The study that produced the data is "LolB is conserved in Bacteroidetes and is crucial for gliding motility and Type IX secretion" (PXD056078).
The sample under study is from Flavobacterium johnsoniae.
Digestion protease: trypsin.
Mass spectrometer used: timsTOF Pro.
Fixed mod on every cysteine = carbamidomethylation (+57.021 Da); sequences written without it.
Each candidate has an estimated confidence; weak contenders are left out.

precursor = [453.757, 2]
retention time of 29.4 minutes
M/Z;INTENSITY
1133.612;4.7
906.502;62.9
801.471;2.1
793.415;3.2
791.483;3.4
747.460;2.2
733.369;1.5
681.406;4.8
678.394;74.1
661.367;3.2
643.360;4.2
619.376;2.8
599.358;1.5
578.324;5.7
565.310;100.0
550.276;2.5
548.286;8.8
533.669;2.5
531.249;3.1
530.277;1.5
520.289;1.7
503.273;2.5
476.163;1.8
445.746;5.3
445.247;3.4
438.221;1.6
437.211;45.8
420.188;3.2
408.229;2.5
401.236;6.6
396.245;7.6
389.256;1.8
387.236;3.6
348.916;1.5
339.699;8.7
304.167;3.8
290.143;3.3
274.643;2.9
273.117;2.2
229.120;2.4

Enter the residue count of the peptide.
It has 7 residues.

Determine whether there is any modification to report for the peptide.
No modification to report.

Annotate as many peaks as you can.
290.143 [y2], 437.211 [y3], 565.310 [y4], 678.394 [y5], 339.699 [y5 2+], 791.483 [y6], 396.245 [y6 2+], 229.120 [b2], 273.117 [y2-NH3], 420.188 [y3-NH3], 548.286 [y4-NH3], 274.643 [y4-NH3 2+], 661.367 [y5-NH3], 387.236 [y6-H2O 2+], 599.358 [b5-H2O], 445.247 [p-NH3 2+], 906.502 [p], 389.256 [internal LKF]

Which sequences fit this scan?
1) DLLKFDR - 99%

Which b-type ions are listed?
b2.

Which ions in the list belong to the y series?
y2, y3, y4, y5 and y6.

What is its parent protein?
Penicillin-binding protein (BKM63_23220, A0A1J7BM81), residues 293 to 299; number of other genes with the same peptide: 1.